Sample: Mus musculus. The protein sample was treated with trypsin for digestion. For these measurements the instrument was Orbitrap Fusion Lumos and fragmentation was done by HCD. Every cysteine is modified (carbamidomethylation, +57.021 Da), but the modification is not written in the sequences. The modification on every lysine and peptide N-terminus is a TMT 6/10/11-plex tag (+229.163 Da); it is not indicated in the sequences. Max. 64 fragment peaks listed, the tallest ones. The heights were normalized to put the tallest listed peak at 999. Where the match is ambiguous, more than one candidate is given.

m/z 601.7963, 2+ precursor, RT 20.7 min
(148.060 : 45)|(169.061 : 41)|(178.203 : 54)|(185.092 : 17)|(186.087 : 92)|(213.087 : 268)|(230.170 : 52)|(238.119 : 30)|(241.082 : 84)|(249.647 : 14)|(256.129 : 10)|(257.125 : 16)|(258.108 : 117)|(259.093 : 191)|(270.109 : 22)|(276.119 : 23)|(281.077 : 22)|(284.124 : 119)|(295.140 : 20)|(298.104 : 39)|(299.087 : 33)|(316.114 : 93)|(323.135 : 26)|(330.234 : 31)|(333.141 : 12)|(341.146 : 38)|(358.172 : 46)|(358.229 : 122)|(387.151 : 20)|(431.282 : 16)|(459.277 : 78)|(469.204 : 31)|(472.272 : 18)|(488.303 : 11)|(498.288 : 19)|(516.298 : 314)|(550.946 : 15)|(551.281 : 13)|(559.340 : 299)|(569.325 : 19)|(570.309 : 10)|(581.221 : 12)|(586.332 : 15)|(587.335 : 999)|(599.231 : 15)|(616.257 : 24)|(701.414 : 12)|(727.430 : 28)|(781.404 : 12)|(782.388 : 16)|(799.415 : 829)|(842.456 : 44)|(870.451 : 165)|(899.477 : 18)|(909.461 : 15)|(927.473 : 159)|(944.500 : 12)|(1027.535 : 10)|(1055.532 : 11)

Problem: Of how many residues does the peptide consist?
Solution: 10 residues.

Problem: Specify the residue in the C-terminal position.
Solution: Glutamate (E).

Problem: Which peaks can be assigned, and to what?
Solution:
148.060 → y1
276.119 → y2
333.141 → y3
616.257 → y6
358.229 → b1
459.277 → b2
516.298 → b3
587.335 → b4
799.415 → b6
870.451 → b7
927.473 → b8
1055.532 → b9
258.108 → y2-H2O
259.093 → y2-NH3
316.114 → y3-NH3
387.151 → y4-NH3
599.231 → y6-NH3
498.288 → b3-H2O
569.325 → b4-H2O
570.309 → b4-NH3
781.404 → b6-H2O
782.388 → b6-NH3
909.461 → b8-H2O
330.234 → a1
431.282 → a2
488.303 → a3
559.340 → a4
842.456 → a7
899.477 → a8
1027.535 → a9
185.092 → internal-PD-CO
186.087 → internal-GQ
213.087 → internal-PD
257.125 → internal-AGQ
284.124 → internal-APD
341.146 → internal-GAPD
469.204 → internal-PDAGQ
230.170 → tag ion

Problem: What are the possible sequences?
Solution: QTGAPDAGQE (very strong, 99%)

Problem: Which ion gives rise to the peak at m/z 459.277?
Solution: The peak at m/z 459.277 comes from b2, that is, the first 2 residues (QT), charge 1+.

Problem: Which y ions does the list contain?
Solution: y1, y2, y3 and y6.

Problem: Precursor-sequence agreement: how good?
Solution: m/z (calc) = 601.7962; error = +0.2 ppm.